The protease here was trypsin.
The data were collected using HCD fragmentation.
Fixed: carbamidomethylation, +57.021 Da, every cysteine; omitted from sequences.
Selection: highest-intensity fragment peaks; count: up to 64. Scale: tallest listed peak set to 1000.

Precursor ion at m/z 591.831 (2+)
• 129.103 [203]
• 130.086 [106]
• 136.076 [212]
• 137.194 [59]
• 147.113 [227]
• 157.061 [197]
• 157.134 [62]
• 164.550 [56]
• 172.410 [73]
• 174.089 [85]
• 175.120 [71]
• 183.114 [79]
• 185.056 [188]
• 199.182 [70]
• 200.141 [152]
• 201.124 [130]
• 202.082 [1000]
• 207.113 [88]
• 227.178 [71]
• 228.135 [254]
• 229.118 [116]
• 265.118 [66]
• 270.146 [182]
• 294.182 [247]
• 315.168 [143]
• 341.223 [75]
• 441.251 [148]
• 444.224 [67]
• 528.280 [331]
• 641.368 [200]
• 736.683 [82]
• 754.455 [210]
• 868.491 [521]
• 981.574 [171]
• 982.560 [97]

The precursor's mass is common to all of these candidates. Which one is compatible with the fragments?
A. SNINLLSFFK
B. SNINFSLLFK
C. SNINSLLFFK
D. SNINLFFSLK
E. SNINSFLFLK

A; SNINLLSFFK. Matched ions (b and y): 10 for A, 7 for B, 8 for C, 7 for D and 6 for E.

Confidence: 0.99
Fragment ions: 129.103 is y1-H2O, 130.086 is y1-NH3, 147.113 is y1, 174.089 is a2, 183.114 is int(LS-H2O), 185.056 is b2-NH3, 200.141 is int(NI-CO), 201.124 is int(LS), 202.082 is b2, 228.135 is int(NI), 294.182 is y2, 315.168 is b3, 441.251 is y3, 528.280 is y4, 641.368 is y5, 754.455 is y6, 868.491 is y7, 981.574 is y8